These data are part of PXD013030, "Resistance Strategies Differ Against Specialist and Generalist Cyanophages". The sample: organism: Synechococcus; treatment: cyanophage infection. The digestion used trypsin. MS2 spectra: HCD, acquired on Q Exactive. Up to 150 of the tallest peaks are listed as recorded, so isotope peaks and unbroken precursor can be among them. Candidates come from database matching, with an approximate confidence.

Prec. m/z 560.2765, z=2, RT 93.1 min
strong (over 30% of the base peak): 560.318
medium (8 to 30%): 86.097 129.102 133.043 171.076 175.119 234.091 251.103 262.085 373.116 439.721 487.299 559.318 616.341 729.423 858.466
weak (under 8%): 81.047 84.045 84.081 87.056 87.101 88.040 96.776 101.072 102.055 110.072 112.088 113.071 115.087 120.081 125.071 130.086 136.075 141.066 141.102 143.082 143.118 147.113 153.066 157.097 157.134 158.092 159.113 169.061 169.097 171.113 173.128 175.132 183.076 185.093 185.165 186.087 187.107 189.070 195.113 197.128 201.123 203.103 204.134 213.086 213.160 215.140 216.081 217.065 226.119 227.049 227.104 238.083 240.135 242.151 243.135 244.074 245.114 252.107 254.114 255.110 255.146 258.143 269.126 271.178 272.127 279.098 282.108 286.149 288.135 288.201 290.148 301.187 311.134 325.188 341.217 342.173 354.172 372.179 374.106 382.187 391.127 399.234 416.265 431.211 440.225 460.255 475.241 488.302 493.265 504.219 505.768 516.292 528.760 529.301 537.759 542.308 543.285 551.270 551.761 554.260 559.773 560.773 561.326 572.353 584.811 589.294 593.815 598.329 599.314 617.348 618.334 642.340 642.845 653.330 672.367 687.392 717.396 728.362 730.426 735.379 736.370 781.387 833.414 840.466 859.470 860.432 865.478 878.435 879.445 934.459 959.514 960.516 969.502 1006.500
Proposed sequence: C[Carbamidomethyl]TELEAQLR (confidence 99%)
Modified residues: carbamidomethylation on C1
Formula: C45H78N14O17S
Theoretical neutral mass: 1118.5390 Da
Error: -0.5 ppm
Intensity explained: 39%
Bond coverage: 8 of 8
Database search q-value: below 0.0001
Precursor neutral mass: 1118.538 Da
Order not fixed by the main ion series: none
Ion assignments: 175.119 = y1 | 288.201 = y2 | 416.265 = y3 | 487.299 = y4 | 616.341 = y5 | 729.423 = y6 | 858.466 = y7 | 959.514 = y8 | 262.085 = b2 | 391.127 = b3 | 158.092 = y1-NH3 | 271.178 = y2-NH3 | 399.234 = y3-NH3 | 598.329 = y5-H2O | 599.314 = y5-NH3 | 244.074 = b2-H2O | 373.116 = b3-H2O | 133.043 = a1 | 234.091 = a2 | 551.270 = p-H2O(2+) | 551.761 = p-NH3(2+) | 215.140 = int EL-CO | 242.151 = int QL | 243.135 = int EL | 84.045 = immonium E-H2O | 86.097 = immonium L/I | 101.072 = immonium Q | 102.055 = immonium E | 112.088 = immonium R-NH3 | 87.101 = immonium L/I 13C | 488.302 = y4 13C | 617.348 = y5 13C | 730.426 = y6 13C | 859.470 = y7 13C | 960.516 = y8 13C